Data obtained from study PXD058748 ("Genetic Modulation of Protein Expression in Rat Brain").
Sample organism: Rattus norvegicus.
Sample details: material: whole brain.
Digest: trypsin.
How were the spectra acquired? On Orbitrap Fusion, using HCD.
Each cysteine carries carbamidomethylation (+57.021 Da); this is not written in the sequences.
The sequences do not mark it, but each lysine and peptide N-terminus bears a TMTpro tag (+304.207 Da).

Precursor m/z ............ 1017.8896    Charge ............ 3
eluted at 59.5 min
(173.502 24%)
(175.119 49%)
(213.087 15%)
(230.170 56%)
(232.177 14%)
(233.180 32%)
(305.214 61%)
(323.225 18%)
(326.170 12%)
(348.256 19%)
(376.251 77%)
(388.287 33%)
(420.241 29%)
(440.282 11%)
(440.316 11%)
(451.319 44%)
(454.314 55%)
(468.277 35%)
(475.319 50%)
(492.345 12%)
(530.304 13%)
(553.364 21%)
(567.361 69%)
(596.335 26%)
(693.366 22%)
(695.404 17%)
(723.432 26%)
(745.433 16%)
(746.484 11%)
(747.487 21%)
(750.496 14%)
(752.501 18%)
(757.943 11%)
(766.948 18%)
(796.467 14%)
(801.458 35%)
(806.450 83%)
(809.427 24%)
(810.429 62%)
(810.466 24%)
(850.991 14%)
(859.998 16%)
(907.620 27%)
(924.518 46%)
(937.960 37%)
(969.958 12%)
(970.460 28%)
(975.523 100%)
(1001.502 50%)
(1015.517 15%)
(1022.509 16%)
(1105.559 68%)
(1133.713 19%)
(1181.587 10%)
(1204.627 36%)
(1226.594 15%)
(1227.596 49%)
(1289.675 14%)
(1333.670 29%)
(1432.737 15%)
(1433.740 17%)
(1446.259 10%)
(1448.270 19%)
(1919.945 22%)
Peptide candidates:
- AVKPEPTNSSVEVSPDIYQQVR	0.99
Modified residues: only the fixed ones
Chemical formula: C122[13C]14H221N31[15N]4O43
Monoisotopic mass: 3050.6534 Da
Share of listed intensity explained: 52%
From protein: DNA-binding protein SATB (Satb2, A6IP31)
Residues: 348-369
Protein's organism: Rattus norvegicus
Order taken from the database: P4-E5, P6-N8, S14-D16, Q19-V21
Peak annotations: {"806.45": "y6", "376.25": "b1", "567.36": "b5++", "1105.56": "y9", "305.21": "cleaved tag", "454.31": "b3++", "1001.50": "y8-NH3", "475.32": "b2", "175.12": "y1", "924.52": "b12++", "1204.63": "y10", "801.46": "b10-H2O++", "1333.67": "y11", "907.62": "b3", "723.43": "b8++", "810.47": "b10++", "693.37": "y5", "348.26": "a1", "1133.71": "b5", "766.95": "b9++", "1433.74": "y12 M+1", "860.00": "b11++", "213.09": "internal PD", "1432.74": "y12", "850.99": "b11-H2O++", "530.30": "y4", "326.17": "internal PDI", "757.94": "b9-H2O++"}